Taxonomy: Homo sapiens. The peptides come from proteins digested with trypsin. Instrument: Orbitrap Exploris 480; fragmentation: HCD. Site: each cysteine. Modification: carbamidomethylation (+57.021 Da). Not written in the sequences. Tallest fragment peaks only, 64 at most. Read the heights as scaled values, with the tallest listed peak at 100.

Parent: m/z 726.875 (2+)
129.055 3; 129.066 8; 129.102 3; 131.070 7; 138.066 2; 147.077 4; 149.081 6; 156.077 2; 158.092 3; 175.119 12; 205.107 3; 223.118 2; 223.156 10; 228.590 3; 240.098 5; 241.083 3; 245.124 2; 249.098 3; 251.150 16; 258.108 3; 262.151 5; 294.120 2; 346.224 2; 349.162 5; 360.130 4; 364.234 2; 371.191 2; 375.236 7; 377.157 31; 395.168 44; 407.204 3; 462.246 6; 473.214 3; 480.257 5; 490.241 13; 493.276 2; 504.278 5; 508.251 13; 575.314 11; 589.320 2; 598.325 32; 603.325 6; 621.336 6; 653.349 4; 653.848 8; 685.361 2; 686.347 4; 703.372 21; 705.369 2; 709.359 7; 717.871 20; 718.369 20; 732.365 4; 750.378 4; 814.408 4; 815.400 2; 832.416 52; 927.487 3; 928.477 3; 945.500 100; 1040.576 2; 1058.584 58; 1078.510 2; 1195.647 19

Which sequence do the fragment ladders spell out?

The precursor at m/z 726.875, charge 2+, has a neutral mass of 1451.735 Da.

From the C-terminus, the y series, with water plus one proton (19.018) as its origin:
y1 175.119: +156.101 = R
y2 262.151: +87.032 = S
y3 375.236: +113.085 = L/I
y4 504.278: +129.042 = E
y5 575.314: +71.036 = A
y6 703.372: +128.058 = Q
y7 832.416: +129.044 = E
y8 945.500: +113.084 = L/I
y9 1058.584: +113.084 = L/I
y10 1195.647: +137.063 = H
MH+ exceeds the last y ion by 257.10, corresponding to a gap that fits C(+57.02) + P, or E + Q (order open)

Take a proton (1.007) as the start and read the b series from the N-terminus:
b2 258.108: +257.101 = a gap that fits A + W, or C(+57.02) + P, or E + Q (order open)
b3 395.168: +137.060 = H
b4 508.251: +113.083 = L/I
b5 621.336: +113.085 = L/I
b6 750.378: +129.042 = E
b ion 1078.510: +328.132 = an unresolved gap
From: last b ion; to: whole peptide (MH+ - H2O); difference: 356.22 = an unresolved gap

The steps fix [gap 257.101]HLLEQAELSR, where a mass stands for residues that they leave open. L stands for leucine or isoleucine, which have the same mass.

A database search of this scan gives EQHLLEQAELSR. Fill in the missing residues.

- EQ: calculated 257.101, observed 257.101
The peptide's calculated mass is 1451.737 Da.

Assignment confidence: very high
Peak assignments:
175.119  y1 +R
262.151  y2 +S
375.236  y3 +L
504.278  y4 +E
575.314  y5 +A
703.372  y6 +Q
832.416  y7 +E
945.500  y8 +L
1058.584  y9 +L
1195.647  y10 +H
598.325  y10²⁺
258.108  b2 +EQ
395.168  b3 +H
508.251  b4 +L
621.336  b5 +L
750.378  b6 +E
1078.510  b9 +QAE
158.092  y1-NH3
245.124  y2-NH3
685.361  y6-H2O
686.347  y6-NH3
814.408  y7-H2O
927.487  y8-H2O
928.477  y8-NH3
1040.576  y9-H2O
589.320  y10-H2O²⁺
653.349  y11-H2O²⁺
240.098  b2-H2O
241.083  b2-NH3
377.157  b3-H2O
490.241  b4-H2O
603.325  b5-H2O
732.365  b6-H2O
480.257  a4
717.871  p-H2O²⁺
718.369  p-NH3²⁺
223.156  internal-HL-CO
251.150  internal-HL
364.234  internal-HLL
371.191  internal-LEQ
493.276  internal-HLLE